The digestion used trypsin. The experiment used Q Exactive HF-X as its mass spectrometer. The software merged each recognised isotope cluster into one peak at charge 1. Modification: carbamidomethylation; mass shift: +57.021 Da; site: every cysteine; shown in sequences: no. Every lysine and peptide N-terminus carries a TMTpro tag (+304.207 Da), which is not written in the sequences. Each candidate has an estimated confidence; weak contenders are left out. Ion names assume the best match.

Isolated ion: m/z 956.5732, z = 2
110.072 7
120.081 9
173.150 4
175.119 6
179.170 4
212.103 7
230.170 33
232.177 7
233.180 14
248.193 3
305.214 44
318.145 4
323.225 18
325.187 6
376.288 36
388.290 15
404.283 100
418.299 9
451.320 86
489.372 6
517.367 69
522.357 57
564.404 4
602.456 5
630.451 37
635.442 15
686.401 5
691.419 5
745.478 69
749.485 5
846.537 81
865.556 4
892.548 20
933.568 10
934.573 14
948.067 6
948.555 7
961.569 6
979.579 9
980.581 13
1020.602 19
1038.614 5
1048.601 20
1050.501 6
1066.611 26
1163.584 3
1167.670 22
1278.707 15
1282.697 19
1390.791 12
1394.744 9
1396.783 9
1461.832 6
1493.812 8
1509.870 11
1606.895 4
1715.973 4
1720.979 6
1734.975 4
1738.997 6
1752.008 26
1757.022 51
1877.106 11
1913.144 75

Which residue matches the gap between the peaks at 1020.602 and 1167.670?
The step is 147.068; phenylalanine (F) has residue mass 147.068 and matches it.

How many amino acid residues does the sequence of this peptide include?
Length: 12 residues.

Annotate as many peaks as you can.
120.08 = imm. F, 212.10 = internal PN, 305.21 = tag ion, 325.19 = internal PNI, 376.29 = a(1), 404.28 = b(1), 451.32 = y(1), 489.37 = a(2), 517.37 = b(2), 522.36 = y(2), 602.46 = a(3), 630.45 = b(3), 635.44 = y(3), 745.48 = b(4), 749.49 = y(4), 846.54 = y(5), 892.55 = b(5), 933.57 = y(6), 948.07 = p-NH3++, 961.57 = b(6)-H2O, 979.58 = b(6), 1020.60 = y(7), 1038.61 = a(7), 1048.60 = b(7)-H2O, 1066.61 = b(7), 1167.67 = y(8), 1282.70 = y(9), 1390.79 = b(10), 1461.83 = b(11)

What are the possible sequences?
VLIDFSSPNIAK
Estimated confidence: secure, 99%

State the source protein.
Probable arginine--tRNA ligase, mitochondrial (RARS2, A0A9F2WG75), residues 116 to 127.

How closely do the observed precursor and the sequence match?
The expected m/z is 956.5736, making the error -0.4 ppm.